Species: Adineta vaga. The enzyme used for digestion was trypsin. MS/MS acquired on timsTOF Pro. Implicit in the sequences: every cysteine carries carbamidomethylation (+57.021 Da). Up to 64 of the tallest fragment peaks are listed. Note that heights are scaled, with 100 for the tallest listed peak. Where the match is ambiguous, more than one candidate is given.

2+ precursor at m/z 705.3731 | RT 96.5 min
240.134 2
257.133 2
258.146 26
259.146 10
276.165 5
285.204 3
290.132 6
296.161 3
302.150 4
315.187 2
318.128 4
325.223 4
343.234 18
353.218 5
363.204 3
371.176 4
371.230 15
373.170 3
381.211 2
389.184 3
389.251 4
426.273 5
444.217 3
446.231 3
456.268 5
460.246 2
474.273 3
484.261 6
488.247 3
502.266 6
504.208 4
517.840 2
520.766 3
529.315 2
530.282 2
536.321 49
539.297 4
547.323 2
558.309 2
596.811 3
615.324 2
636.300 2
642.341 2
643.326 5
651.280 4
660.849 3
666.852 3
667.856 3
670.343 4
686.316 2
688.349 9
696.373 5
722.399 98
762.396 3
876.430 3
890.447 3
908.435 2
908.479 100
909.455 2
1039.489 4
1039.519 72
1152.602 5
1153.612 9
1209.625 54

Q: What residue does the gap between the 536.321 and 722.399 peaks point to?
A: The peaks are 186.078 apart, matching tryptophan (W) with residue mass 186.079.

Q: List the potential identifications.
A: SIGLMWWFLTR [very high]

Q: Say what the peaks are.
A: 240.13: b3-H2O, 258.15: b3, 276.17: y2, 290.13: internal MW-CO, 318.13: internal MW, 343.23: a4, 353.22: b4-H2O, 371.23: b4, 389.25: y3, 446.23: y6-NH3(2+), 474.27: a5, 484.26: b5-H2O, 502.27: b5, 504.21: internal MWW, 536.32: y4, 651.28: internal MWWF, 670.34: b6-H2O, 688.35: b6, 696.37: p-H2O(2+), 722.40: y5, 908.48: y6, 1039.52: y7, 1152.60: y8, 1209.63: y9

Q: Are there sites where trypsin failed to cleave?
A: It has none.

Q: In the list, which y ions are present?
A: y2, y3, y4, y5, y6, y7, y8 and y9.

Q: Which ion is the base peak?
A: The m/z 908.479 peak is y6, meaning the last 6 residues (WWFLTR), charge 1+.

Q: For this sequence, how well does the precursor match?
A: Against the calculated m/z of 705.3736, the error is -0.6 ppm.